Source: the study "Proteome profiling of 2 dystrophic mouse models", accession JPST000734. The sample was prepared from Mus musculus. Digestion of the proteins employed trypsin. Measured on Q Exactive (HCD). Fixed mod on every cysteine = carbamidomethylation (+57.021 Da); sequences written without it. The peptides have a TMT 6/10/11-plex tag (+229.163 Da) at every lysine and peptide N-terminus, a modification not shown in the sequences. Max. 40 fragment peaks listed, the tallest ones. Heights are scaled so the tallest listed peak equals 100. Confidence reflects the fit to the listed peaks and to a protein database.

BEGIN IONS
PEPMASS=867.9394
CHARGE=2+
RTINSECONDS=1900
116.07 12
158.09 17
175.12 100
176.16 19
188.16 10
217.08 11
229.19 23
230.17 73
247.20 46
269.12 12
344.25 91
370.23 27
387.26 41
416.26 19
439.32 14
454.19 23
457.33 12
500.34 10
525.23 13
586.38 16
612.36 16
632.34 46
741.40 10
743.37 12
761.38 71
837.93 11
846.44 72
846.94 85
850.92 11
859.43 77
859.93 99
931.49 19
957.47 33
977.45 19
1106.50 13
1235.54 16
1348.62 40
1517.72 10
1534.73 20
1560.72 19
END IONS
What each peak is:
| m/z | ion |
|---|---|
| 158.09 | y1-NH3 |
| 175.12 | y1 |
| 217.08 | int TD |
| 230.17 | cleaved tag |
| 387.26 | b1 |
| 500.34 | b2 |
| 612.36 | b3-NH3 |
| 632.34 | y5 |
| 741.40 | b4-NH3 |
| 743.37 | y6-H2O |
| 761.38 | y6 |
| 859.43 | precursor-NH3++ |
| 859.93 | precursor-NH3++ iso1 |
| 957.47 | b6-NH3 |
| 977.45 | y8 |
| 1106.50 | y9 |
| 1235.54 | y10 |
| 1348.62 | y11 |
Likeliest peptide: R(cit)LEETDESQLER (strong, 90%)
Modified residues: citrullination on R1 | Calculated monoisotopic mass: 1733.8635 Da | Precursor mass error: +0.5 ppm | Share of listed intensity explained: 55% | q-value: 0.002